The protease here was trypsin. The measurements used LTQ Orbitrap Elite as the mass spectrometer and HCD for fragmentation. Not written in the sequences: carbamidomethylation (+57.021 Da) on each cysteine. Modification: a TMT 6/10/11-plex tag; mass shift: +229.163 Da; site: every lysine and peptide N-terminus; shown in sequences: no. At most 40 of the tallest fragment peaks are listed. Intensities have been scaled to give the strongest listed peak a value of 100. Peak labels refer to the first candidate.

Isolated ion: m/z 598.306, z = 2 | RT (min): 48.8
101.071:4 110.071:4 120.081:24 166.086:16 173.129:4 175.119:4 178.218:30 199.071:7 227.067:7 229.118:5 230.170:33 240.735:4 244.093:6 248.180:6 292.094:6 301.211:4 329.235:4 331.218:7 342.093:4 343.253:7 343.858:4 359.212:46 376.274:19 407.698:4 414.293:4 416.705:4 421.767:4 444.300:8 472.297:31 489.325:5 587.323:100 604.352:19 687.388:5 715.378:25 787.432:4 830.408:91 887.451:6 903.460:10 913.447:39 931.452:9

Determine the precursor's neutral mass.
Result 1194.597 Da; calc: (m/z − 1.00728) × 2.

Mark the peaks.
166.086 y_1 +F; 359.212 b_1 +E; 472.297 b_2 +L; 587.323 b_3 +D; 715.378 b_4 +Q; 830.408 b_5 +D; 931.452 b_6 +T; 913.447 b_6-H2O; 331.218 a_1; 444.300 a_2; 687.388 a_4; 903.460 a_6; 229.118 internal-LD; 244.093 internal-DQ; 101.071 immonium Q; 120.081 immonium F; 230.170 intact tag

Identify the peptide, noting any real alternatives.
{"ELDQDTVF": 0.99}

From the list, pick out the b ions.
b1, b2, b3, b4, b5 and b6.

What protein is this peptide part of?
Alpha-1-antitrypsin 1-2 (Serpina1b, P22599), residues 193 to 200 (shared; other genes: 1).

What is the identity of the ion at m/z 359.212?
Peak m/z 359.212 -> b_1: the first residue (E), charge 1+.